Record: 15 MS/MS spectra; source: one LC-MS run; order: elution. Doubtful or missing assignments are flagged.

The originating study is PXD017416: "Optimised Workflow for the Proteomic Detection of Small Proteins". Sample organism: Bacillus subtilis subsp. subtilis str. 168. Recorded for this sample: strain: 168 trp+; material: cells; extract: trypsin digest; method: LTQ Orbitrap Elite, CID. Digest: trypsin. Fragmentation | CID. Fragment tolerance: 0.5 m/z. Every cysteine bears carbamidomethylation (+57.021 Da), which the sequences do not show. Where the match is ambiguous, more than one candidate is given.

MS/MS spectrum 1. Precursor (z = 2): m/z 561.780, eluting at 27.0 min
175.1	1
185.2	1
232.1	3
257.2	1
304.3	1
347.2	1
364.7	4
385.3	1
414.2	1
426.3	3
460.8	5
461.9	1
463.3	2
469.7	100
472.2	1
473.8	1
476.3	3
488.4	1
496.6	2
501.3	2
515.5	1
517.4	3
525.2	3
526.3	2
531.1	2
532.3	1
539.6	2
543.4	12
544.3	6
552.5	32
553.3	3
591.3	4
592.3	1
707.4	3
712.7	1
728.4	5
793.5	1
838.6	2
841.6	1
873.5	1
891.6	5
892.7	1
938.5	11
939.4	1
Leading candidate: AIPLHDEN(deam)GR
Estimated confidence: confident, 99%
Share of listed intensity explained: 74% | Bonds covered: 5 of 9
Marked peaks: {"232.1": "y2", "364.7": "y6^2", "460.8": "y8-H2O^2", "469.7": "y8^2", "476.3": "y4", "517.4": "y9-H2O^2", "552.5": "precursor-H2O^2", "591.3": "y5", "592.3": "y5 13C", "728.4": "y6", "891.6": "b8", "892.7": "b8 13C", "938.5": "y8", "939.4": "y8 13C"}

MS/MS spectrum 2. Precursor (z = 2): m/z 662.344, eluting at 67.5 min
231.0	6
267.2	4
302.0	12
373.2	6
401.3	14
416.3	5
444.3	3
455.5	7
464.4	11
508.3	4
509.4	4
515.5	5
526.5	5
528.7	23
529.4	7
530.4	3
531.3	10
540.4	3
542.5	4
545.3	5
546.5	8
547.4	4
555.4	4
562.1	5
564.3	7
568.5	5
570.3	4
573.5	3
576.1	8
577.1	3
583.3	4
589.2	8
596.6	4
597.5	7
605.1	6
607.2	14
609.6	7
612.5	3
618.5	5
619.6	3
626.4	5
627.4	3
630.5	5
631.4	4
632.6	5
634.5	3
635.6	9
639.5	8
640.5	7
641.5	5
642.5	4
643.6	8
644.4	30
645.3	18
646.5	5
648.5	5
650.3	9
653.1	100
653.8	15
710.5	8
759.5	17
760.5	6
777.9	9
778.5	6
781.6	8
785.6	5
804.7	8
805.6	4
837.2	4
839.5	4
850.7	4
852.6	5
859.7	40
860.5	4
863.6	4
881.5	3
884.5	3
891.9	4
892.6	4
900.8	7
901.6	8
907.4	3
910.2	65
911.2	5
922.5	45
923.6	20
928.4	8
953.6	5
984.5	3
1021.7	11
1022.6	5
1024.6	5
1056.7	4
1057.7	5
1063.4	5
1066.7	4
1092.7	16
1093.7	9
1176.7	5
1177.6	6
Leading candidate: TEAVYVEDGVIK via the M+1 peak
Estimated confidence: confident, 99%
Share of listed intensity explained: 34% | Bonds covered: 8 of 11
Marked peaks: {"231.0": "b2", "302.0": "b3", "373.2": "a4", "401.3": "b4", "416.3": "y4", "531.3": "y5", "564.3": "b5", "653.1": "precursor-H2O^2", "759.5": "y7", "760.5": "y7 13C", "907.4": "b8", "922.5": "y8", "923.6": "y8 13C", "1021.7": "y9", "1022.6": "y9 13C", "1063.4": "b10", "1092.7": "y10", "1093.7": "y10 13C", "1176.7": "b11"}

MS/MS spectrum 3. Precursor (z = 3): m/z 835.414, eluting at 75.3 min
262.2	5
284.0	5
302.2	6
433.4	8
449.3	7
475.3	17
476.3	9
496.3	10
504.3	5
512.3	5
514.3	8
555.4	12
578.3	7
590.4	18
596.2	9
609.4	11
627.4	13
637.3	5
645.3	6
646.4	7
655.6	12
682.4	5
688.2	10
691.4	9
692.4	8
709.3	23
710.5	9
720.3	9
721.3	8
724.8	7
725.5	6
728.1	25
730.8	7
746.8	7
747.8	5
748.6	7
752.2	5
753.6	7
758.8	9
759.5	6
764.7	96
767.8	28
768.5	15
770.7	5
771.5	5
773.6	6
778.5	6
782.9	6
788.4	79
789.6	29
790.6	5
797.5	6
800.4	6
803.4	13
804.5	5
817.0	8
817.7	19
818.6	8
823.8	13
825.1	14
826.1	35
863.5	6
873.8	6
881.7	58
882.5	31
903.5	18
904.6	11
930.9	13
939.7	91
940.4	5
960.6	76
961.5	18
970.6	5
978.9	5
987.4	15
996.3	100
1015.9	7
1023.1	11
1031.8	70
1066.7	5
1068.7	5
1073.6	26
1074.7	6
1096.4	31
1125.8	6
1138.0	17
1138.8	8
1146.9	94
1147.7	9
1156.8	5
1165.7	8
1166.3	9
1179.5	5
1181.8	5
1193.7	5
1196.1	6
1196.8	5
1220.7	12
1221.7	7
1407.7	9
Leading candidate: LVTEALDNNPQSIEDFKN(deam)GKDR
Estimated confidence: fairly confident, 95%
Share of listed intensity explained: 45% | Bonds covered: 15 of 21
Marked peaks: {"433.4": "y7^2", "475.3": "y4", "496.3": "b5-H2O", "514.3": "b5", "555.4": "y9^2", "590.4": "y5", "609.4": "b6-H2O", "627.4": "b6", "655.6": "y11^2", "688.2": "y18^3", "764.7": "y20^3", "767.8": "y13^2", "825.1": "y14^2", "881.7": "y15^2", "939.7": "y16^2", "970.6": "b9", "996.3": "y17^2", "1031.8": "y18^2", "1096.4": "y19^2", "1146.9": "y20^2", "1165.7": "b21^2", "1196.1": "y21^2"}

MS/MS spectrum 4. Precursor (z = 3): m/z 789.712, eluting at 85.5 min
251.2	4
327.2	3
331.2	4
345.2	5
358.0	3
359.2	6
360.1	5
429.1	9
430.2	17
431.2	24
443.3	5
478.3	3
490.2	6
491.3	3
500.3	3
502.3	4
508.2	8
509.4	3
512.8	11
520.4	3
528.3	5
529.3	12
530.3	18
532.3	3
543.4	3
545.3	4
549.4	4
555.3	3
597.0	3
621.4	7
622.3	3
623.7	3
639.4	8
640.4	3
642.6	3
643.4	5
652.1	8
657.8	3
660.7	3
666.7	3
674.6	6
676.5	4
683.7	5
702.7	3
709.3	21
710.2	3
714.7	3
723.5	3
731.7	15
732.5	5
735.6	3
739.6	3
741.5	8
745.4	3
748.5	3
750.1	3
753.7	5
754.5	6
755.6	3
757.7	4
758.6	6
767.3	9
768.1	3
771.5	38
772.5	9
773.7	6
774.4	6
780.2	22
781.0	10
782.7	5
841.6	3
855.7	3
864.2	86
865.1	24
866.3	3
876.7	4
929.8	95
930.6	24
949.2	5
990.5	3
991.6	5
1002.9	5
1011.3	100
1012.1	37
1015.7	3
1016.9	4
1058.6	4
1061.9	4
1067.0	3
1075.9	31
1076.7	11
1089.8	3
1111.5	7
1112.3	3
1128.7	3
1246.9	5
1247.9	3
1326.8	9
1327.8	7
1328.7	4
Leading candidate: SGAEYMYFNNVETKPGIGYPK via the M+2 peak
Estimated confidence: tentative, 50%
Other candidates: SGAEYMYFNN(deam)VETKPGIGYPK via the M+1 peak (doubtful, 30%); SGAEYMYFN(deam)NVETKPGIGYPK via the M+1 peak (doubtful, 15%)
The extra dalton could be deamidation or an isotope peak.
Marked peaks, assuming the first: {"345.2": "b4", "429.1": "y12-H2O^3", "430.2": "y8^2", "490.2": "b5-H2O", "508.2": "b5", "509.4": "b5 13C", "545.3": "y10^2", "652.1": "y12^2", "709.3": "y13^2", "731.7": "y7", "732.5": "y7 13C", "864.2": "y15^2", "929.8": "y16^2", "1011.3": "y17^2", "1075.9": "y18^2"}

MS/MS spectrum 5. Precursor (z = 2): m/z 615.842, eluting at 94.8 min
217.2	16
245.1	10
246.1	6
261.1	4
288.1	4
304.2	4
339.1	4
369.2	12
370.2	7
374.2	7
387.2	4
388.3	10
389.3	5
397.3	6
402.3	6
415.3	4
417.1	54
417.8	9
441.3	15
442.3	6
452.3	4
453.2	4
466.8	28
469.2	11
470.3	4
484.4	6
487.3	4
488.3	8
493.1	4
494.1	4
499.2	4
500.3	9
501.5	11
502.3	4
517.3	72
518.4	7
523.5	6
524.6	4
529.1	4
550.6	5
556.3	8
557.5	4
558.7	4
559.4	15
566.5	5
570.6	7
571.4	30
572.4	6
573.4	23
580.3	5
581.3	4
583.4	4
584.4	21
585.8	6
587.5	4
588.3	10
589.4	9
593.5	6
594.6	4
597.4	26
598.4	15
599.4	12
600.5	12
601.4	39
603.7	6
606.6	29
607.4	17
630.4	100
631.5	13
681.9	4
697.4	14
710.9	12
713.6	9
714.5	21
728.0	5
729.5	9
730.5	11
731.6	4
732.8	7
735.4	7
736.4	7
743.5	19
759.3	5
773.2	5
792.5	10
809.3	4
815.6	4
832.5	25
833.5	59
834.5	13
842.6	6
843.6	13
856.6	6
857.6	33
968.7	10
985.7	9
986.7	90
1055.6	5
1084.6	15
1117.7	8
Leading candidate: IMENLLN(deam)GVVK
Estimated confidence: confident, 99%
Share of listed intensity explained: 41% | Bonds covered: 8 of 10
Marked peaks: {"217.2": "a2", "245.1": "b2", "374.2": "b3", "402.3": "y4", "488.3": "b4", "500.3": "y5-NH3", "517.3": "y5", "518.4": "y5 13C", "559.4": "y10^2", "583.4": "b5-H2O", "584.4": "b5-NH3", "601.4": "b5", "630.4": "y6", "631.5": "y6 13C", "697.4": "b6-NH3", "714.5": "b6", "743.5": "y7", "857.6": "y8", "986.7": "y9", "1084.6": "b10", "1117.7": "y10"}

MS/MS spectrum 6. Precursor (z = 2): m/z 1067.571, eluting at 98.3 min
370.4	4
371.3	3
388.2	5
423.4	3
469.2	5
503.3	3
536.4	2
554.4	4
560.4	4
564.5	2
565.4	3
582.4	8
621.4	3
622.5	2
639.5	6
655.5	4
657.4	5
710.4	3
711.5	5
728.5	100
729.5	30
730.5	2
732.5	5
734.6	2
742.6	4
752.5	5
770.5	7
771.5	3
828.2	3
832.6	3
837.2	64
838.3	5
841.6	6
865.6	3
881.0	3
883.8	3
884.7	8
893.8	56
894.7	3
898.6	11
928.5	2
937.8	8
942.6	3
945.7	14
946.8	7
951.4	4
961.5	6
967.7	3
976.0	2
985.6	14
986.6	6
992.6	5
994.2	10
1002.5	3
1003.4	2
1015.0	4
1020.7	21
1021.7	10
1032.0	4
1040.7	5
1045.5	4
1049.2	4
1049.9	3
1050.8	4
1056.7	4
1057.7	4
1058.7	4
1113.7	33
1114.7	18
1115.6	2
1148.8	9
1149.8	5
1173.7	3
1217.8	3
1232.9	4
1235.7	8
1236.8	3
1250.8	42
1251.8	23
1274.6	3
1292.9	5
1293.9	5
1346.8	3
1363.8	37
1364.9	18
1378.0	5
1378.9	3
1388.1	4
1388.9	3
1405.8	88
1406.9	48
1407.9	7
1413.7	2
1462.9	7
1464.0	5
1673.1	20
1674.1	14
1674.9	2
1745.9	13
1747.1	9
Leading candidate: MTDIPLVLHGASGIPQDQIK via the M+1 peak
Estimated confidence: confident, 99%
Share of listed intensity explained: 77% | Bonds covered: 14 of 19
Marked peaks: {"370.4": "y3-H2O", "503.3": "y4", "710.4": "y6-H2O", "711.5": "y6-NH3", "728.5": "y6", "729.5": "y6 13C", "742.6": "a7", "752.5": "b7-H2O", "770.5": "b7", "771.5": "b7 13C", "837.2": "y16^2", "841.6": "y7", "865.6": "b8-H2O", "893.8": "y17^2", "898.6": "y8", "967.7": "y9-H2O", "985.6": "y9", "986.6": "y9 13C", "994.2": "b19^2", "1020.7": "b9", "1021.7": "b9 13C", "1056.7": "y10", "1057.7": "y10 13C", "1113.7": "y11", "1114.7": "y11 13C", "1148.8": "b11", "1149.8": "b11 13C", "1235.7": "b12", "1236.8": "b12 13C", "1250.8": "y12", "1251.8": "y12 13C", "1292.9": "b13", "1293.9": "b13 13C", "1346.8": "y13-NH3", "1363.8": "y13", "1364.9": "y13 13C", "1405.8": "b14", "1406.9": "b14 13C", "1462.9": "y14", "1464.0": "y14 13C", "1673.1": "y16", "1674.1": "y16 13C", "1745.9": "b17", "1747.1": "b17 13C"}

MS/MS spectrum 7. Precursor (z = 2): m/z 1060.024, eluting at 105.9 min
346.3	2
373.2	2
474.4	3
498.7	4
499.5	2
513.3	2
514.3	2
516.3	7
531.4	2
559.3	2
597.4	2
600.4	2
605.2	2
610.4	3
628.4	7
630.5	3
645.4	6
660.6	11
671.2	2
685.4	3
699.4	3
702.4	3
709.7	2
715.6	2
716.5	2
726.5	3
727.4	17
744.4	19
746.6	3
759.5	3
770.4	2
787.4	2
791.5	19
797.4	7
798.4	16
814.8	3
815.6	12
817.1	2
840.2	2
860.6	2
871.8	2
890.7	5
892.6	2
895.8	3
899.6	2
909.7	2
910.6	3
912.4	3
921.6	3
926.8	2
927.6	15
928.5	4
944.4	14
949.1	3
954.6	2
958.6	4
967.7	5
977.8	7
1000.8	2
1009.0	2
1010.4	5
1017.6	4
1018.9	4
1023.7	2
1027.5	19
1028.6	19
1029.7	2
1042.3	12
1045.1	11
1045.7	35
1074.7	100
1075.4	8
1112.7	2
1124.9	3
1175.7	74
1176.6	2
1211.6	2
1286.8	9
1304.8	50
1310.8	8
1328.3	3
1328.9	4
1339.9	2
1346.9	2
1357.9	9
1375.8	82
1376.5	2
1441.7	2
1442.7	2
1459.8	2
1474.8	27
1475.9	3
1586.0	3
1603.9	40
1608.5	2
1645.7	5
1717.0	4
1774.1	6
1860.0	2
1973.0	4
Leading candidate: NACGIEVAETPSVMGETLIK
Estimated confidence: confident, 99%
Share of listed intensity explained: 81% | Bonds covered: 15 of 19
Marked peaks: {"474.4": "y4", "516.3": "b5", "628.4": "b6-NH3", "645.4": "b6", "660.6": "y6", "726.5": "b7-H2O", "727.4": "b7-NH3", "744.4": "b7", "791.5": "y7", "797.4": "b8-H2O", "798.4": "b8-NH3", "815.6": "b8", "890.7": "y8", "927.6": "b9-NH3", "928.5": "b9-NH3 13C", "944.4": "b9", "958.6": "y18-H2O^2", "967.7": "y18^2", "1017.6": "a10", "1027.5": "b10-H2O", "1028.6": "b10-NH3", "1029.7": "b10-NH3 13C", "1045.7": "b10", "1074.7": "y10", "1175.7": "y11", "1176.6": "y11 13C", "1211.6": "b12-H2O", "1286.8": "y12-H2O", "1304.8": "y12", "1310.8": "b13-H2O", "1357.9": "y13-H2O", "1375.8": "y13", "1441.7": "b14-H2O", "1442.7": "b14-NH3", "1459.8": "b14", "1474.8": "y14", "1475.9": "y14 13C", "1586.0": "y15-H2O", "1603.9": "y15", "1645.7": "b16", "1717.0": "y16", "1774.1": "y17", "1860.0": "b18", "1973.0": "b19"}

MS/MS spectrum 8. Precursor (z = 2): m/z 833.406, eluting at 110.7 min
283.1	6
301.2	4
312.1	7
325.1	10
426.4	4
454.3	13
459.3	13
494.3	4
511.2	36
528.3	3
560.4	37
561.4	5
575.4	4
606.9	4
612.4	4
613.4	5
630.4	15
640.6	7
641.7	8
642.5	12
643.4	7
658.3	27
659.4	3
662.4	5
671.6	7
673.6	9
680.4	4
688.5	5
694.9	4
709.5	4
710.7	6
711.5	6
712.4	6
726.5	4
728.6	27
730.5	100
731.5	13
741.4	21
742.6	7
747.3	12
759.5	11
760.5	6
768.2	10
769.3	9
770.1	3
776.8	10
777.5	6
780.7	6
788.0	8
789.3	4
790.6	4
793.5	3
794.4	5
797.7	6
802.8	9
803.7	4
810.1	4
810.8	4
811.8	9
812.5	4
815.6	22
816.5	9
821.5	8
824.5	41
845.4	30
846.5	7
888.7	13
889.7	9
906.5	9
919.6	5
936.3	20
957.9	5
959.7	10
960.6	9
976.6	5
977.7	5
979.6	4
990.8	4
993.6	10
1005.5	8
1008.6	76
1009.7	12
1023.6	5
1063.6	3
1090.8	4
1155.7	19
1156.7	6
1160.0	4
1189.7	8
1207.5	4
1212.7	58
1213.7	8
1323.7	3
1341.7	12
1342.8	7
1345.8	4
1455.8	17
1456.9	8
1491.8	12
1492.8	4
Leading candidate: (+26)-LANEGFYDGLTFHR
Estimated confidence: leaning, 80%
Marked peaks: {"312.1": "y2", "426.4": "a4", "454.3": "b4", "459.3": "y3", "494.3": "b5-NH3", "511.2": "b5", "560.4": "y4", "561.4": "y4 13C", "606.9": "y10^2", "630.4": "a6", "658.3": "b6", "659.4": "b6 13C", "673.6": "y5", "712.4": "y6-H2O", "728.6": "y12^2", "730.5": "y6", "731.5": "y6 13C", "793.5": "a7", "821.5": "b7", "824.5": "precursor-H2O^2", "845.4": "y7", "846.5": "y7 13C", "993.6": "b9", "1008.6": "y8", "1009.7": "y8 13C", "1155.7": "y9", "1156.7": "y9 13C", "1189.7": "b11-H2O", "1207.5": "b11", "1212.7": "y10", "1213.7": "y10 13C", "1323.7": "y11-H2O", "1341.7": "y11", "1342.8": "y11 13C", "1455.8": "y12", "1456.9": "y12 13C", "1491.8": "b13", "1492.8": "b13 13C"}

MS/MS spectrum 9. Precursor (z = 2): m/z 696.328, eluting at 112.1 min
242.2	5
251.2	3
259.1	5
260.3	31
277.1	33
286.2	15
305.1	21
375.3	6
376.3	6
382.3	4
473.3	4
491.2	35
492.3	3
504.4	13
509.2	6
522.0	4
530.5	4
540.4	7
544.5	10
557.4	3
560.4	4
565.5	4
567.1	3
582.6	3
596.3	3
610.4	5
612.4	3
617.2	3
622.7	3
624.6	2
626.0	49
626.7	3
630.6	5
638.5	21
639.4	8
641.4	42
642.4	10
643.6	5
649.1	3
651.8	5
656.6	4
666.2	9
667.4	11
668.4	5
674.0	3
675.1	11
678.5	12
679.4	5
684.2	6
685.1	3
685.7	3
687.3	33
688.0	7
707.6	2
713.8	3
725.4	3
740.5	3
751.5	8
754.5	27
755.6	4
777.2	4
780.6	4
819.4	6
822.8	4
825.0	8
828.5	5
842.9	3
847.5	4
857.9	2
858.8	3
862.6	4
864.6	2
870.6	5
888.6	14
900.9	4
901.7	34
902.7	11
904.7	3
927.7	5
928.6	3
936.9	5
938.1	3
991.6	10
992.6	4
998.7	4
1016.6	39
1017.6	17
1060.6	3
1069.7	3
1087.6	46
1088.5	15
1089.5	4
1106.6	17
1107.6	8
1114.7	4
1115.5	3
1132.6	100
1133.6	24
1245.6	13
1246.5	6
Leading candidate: (+26)-DYADFLHEDLK
Estimated confidence: fairly confident, 90%
Share of listed intensity explained: 66% | Bonds covered: 10 of 10
Marked peaks: {"242.2": "y2-H2O", "260.3": "y2", "277.1": "a2", "305.1": "b2", "375.3": "y3", "473.3": "b4-H2O", "491.2": "b4", "492.3": "b4 13C", "504.4": "y4", "544.5": "y9^2", "626.0": "y10^2", "638.5": "b5", "639.4": "b5 13C", "641.4": "y5", "642.4": "y5 13C", "687.3": "precursor-H2O^2", "751.5": "b6", "754.5": "y6", "755.6": "y6 13C", "888.6": "b7", "901.7": "y7", "902.7": "y7 13C", "998.7": "y8-H2O", "1016.6": "y8", "1069.7": "y9-H2O", "1087.6": "y9", "1088.5": "y9 13C", "1132.6": "b9", "1133.6": "b9 13C", "1245.6": "b10", "1246.5": "b10 13C"}

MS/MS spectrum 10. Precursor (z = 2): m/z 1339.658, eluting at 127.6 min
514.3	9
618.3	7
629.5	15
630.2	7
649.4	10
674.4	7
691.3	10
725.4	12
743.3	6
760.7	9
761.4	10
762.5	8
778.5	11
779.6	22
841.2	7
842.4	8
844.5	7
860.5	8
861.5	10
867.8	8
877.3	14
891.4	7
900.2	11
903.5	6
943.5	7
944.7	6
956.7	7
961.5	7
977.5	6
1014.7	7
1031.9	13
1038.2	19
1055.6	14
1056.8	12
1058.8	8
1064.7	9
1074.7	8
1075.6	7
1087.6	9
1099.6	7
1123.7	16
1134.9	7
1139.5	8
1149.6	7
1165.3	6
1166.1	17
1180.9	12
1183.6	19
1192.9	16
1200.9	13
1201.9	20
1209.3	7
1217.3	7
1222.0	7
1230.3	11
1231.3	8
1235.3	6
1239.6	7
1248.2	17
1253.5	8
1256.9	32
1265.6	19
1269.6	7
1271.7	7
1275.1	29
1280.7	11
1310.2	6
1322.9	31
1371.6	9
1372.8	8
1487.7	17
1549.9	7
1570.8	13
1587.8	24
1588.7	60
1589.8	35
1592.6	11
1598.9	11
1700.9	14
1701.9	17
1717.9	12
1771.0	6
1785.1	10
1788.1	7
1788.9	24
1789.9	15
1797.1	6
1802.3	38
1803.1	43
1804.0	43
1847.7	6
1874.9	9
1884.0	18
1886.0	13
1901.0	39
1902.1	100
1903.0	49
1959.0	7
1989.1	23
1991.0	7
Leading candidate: STFNNTIVTITDTHGNAISWSSAGAL
Estimated confidence: fairly confident, 90%
Share of listed intensity explained: 15% | Bonds covered: 7 of 25
Marked peaks: {"674.4": "y7-NH3", "691.3": "y7", "761.4": "b7-NH3", "778.5": "y8 or b7", "860.5": "b8-NH3", "891.4": "y9", "961.5": "b9-NH3", "1074.7": "b10-NH3", "1087.6": "b20^2", "1371.6": "y14", "1372.8": "y14 13C", "1587.8": "y16", "1700.9": "y17", "1701.9": "y17 13C", "1771.0": "b17-NH3", "1788.1": "b17", "1884.0": "b18-NH3 or y19-NH3", "1901.0": "y19"}

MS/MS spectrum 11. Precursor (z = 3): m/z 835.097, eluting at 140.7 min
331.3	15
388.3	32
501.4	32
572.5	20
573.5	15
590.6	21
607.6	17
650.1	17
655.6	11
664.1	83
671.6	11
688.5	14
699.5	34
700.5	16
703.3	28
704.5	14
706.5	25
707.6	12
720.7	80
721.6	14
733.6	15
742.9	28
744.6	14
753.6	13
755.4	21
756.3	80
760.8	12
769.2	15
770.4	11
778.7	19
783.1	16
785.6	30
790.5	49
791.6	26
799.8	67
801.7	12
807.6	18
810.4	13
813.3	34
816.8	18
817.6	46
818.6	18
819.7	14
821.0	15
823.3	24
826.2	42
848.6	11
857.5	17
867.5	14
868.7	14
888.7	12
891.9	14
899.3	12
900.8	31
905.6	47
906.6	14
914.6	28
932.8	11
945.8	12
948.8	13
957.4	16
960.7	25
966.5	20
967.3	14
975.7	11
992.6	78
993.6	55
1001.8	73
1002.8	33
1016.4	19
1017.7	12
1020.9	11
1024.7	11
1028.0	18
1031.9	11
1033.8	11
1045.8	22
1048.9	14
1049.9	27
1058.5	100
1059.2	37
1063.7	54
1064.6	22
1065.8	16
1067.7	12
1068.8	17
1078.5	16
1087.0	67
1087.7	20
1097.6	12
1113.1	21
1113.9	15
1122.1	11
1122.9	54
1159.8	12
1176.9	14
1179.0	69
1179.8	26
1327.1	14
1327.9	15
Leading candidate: AIDQ(deam)GHLPEAFFIASDSMAIGALK
Estimated confidence: fairly confident, 85%
Share of listed intensity explained: 45% | Bonds covered: 12 of 23
Marked peaks: {"331.3": "y3", "388.3": "y4", "501.4": "y5", "572.5": "y6", "664.1": "b12^2", "703.3": "y7", "704.5": "y7 13C", "756.3": "b14^2", "790.5": "y8", "791.6": "y8 13C", "799.8": "b15^2", "857.5": "b16^2", "900.8": "b17^2", "905.6": "y9", "906.6": "y9 13C", "966.5": "b18^2", "992.6": "y10", "993.6": "y10 13C", "1001.8": "b19^2", "1058.5": "b20^2", "1063.7": "y11", "1064.6": "y11 13C", "1087.0": "b21^2", "1122.9": "b22^2", "1179.0": "b23^2"}

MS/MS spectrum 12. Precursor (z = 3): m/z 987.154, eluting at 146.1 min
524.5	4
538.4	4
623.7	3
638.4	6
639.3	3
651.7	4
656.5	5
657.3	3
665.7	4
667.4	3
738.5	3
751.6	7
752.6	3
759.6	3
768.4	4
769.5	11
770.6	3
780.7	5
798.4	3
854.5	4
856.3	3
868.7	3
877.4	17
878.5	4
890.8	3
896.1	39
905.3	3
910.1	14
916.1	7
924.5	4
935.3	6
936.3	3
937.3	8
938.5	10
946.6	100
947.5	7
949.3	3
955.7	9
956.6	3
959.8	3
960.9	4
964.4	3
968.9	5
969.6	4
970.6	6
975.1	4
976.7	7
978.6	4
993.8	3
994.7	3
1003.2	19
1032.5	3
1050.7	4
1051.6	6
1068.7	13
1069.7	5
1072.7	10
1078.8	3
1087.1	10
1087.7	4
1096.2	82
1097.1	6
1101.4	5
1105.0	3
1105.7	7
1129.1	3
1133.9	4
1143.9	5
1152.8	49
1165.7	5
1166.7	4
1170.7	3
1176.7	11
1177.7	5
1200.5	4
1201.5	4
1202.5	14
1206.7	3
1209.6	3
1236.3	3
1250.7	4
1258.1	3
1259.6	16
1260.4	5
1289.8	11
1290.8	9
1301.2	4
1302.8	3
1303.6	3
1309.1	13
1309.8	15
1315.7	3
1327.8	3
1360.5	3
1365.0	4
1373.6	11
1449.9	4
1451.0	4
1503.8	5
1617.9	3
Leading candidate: TLQVDVLWLTPIYDSPQHDN(deam)GYDIR
Estimated confidence: fairly confident, 90%
Share of listed intensity explained: 56% | Bonds covered: 10 of 24
Marked peaks: {"638.4": "b6-H2O", "639.3": "b6-H2O 13C", "656.5": "b6", "657.3": "b6 13C", "738.5": "y6", "751.6": "b7-H2O", "769.5": "b7", "770.6": "b7 13C", "896.1": "y15^2", "910.1": "y23-H2O^3", "938.5": "b8-NH3", "946.6": "y16^2", "955.7": "b8", "956.6": "b8 13C", "1003.2": "y17^2", "1068.7": "b9", "1069.7": "b9 13C", "1087.1": "y18-H2O^2", "1096.2": "y18^2", "1152.8": "y19^2", "1202.5": "y20^2", "1259.6": "y21^2", "1309.1": "y22^2", "1373.6": "y23^2"}

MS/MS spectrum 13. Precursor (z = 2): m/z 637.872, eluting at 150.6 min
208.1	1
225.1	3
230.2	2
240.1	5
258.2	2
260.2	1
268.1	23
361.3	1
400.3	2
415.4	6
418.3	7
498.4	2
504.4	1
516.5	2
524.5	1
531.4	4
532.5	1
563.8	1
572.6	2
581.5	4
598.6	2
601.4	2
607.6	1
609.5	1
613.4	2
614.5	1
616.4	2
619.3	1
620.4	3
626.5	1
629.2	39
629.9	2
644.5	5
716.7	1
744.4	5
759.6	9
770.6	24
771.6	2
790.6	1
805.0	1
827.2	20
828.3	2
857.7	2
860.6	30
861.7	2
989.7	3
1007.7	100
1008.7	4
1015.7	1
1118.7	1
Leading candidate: (+26)-LQFTDILGTIK
Estimated confidence: leaning, 70%
Marked peaks: {"240.1": "a2", "260.2": "y2", "268.1": "b2", "361.3": "y3", "415.4": "b3", "418.3": "y4", "516.5": "b4", "531.4": "y5", "532.5": "y5 13C", "613.4": "b5-H2O", "629.2": "precursor-H2O^2", "644.5": "y6", "744.4": "b6", "759.6": "y7", "857.7": "b7", "860.6": "y8", "861.7": "y8 13C", "989.7": "y9-H2O", "1007.7": "y9", "1008.7": "y9 13C", "1015.7": "b9"}

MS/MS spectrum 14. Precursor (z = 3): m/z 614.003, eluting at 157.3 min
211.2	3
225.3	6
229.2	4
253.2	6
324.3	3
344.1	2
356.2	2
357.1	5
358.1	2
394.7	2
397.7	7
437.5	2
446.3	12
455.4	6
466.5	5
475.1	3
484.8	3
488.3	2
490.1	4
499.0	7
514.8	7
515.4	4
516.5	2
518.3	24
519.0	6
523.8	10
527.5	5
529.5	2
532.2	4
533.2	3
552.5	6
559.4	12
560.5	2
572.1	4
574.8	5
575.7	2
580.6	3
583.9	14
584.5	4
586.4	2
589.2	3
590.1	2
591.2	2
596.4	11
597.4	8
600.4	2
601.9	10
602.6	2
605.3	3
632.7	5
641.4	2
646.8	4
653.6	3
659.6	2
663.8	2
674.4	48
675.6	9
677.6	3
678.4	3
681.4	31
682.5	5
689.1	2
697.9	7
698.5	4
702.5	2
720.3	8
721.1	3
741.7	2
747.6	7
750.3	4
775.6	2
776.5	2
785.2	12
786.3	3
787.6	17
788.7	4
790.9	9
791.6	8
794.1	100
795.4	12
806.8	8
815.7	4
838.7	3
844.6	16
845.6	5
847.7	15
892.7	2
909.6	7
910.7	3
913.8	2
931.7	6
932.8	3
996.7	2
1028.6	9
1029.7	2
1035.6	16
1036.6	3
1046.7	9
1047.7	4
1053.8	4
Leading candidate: (+26)-IAILDEIDSGLDIDALK
Estimated confidence: leaning, 80%
Marked peaks: {"211.2": "b2", "324.3": "b3", "437.5": "b4", "446.3": "y4", "518.3": "b10-H2O^2", "523.8": "y10^2", "552.5": "b5", "559.4": "y5", "560.5": "y5 13C", "583.9": "b11^2", "674.4": "y6", "675.6": "y6 13C", "681.4": "b6", "682.5": "b6 13C", "787.6": "y7", "788.7": "y7 13C", "790.9": "b15^2", "844.6": "y8", "845.6": "y8 13C", "847.7": "b16^2", "909.6": "b8", "910.7": "b8 13C", "931.7": "y9", "932.8": "y9 13C", "996.7": "b9", "1028.6": "y10-H2O", "1029.7": "y10-H2O 13C", "1035.6": "b10-H2O", "1036.6": "b10-H2O 13C", "1046.7": "y10", "1047.7": "y10 13C"}

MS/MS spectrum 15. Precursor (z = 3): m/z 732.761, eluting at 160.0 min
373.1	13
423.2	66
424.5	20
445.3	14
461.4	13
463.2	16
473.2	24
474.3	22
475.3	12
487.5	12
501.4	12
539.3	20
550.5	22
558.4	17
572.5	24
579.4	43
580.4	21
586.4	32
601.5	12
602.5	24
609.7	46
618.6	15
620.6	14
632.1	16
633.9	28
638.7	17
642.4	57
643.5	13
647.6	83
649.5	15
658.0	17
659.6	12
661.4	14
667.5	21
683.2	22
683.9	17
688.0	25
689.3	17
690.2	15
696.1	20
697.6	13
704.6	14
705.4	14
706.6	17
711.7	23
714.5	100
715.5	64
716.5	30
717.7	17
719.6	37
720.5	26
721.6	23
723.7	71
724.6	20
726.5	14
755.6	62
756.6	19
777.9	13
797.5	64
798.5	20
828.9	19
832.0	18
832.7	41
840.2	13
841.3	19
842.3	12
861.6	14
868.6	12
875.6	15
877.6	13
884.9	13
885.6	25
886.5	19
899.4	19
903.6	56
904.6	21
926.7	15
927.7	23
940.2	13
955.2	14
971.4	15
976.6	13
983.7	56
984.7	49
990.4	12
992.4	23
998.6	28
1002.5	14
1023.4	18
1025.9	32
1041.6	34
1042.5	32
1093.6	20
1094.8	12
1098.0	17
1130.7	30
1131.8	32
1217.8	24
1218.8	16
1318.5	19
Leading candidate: unknown